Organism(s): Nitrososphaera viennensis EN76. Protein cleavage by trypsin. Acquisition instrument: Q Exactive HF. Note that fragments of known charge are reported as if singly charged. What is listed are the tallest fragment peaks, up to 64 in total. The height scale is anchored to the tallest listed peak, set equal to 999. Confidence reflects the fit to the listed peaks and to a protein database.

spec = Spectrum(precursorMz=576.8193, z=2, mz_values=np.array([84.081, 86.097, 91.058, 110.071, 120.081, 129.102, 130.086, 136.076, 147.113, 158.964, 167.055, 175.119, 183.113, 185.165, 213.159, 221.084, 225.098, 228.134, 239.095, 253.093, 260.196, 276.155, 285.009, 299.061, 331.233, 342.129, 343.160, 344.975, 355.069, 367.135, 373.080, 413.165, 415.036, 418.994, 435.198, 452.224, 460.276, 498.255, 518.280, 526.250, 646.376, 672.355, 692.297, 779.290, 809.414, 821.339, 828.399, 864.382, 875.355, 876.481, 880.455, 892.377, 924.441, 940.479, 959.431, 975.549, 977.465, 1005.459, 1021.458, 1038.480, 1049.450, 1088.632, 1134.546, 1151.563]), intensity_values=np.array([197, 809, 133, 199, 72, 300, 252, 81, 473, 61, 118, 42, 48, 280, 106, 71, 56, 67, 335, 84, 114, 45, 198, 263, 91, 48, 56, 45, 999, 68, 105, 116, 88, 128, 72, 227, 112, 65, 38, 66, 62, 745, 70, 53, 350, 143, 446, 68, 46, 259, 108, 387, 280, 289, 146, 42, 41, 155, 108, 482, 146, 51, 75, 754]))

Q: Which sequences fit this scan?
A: LVFM(ox)KLEEK
Confidence: very high, 99%

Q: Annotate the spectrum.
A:
ion	m/z
imm. L/I	86.097
y1	147.113
y1-H2O	129.102
y7	940.479
a2	185.165
y7-CH4SO	876.481
y1-NH3	130.086
imm. K-NH3	84.081
b2	213.159
imm. F	120.081
y5	646.376
y2	276.155
y8-CH4SO	975.549
y4	518.280

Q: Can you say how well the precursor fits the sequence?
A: Theory gives m/z 576.8203; the error is then -1.7 ppm.